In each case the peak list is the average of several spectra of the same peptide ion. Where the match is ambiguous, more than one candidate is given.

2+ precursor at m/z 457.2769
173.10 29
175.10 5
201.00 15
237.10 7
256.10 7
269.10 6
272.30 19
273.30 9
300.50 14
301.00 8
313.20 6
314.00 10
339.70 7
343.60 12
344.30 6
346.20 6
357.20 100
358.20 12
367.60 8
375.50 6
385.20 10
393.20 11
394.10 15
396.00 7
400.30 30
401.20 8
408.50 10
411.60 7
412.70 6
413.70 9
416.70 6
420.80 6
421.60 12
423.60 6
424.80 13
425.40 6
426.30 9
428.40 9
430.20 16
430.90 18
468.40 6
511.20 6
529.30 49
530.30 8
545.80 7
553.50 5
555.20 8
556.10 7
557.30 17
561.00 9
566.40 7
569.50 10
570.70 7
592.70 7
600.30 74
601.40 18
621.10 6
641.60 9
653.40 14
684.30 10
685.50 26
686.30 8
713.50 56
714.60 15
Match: SILAEKPR
Reliability: 99%
Chemical formula: C40H72N12O12
Theoretical neutral mass: 912.5393 Da
Protein match: Histone chaperone cia1 (cia1, O74515)
Residues: 144-151
Organism: Schizosaccharomyces pombe
Peak identities: {"y(1)": 175.10, "y(2)": 272.30, "y(3)": 400.30, "y(4)": 529.30, "y(5)": 600.30, "y(6)": 713.50, "y(6)++": 357.20, "b(2)": 201.00, "b(3)": 314.00, "b(4)": 385.20, "y(4)-H2O": 511.20, "a(2)": 173.10, "y(3) 13C": 401.20, "y(4) 13C": 530.30, "y(5) 13C": 601.40, "y(6) 13C": 714.60}

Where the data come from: Organism(s): Schizosaccharomyces pombe. Fragmentation: CID. Fragment m/z values are accurate only to about 0.5.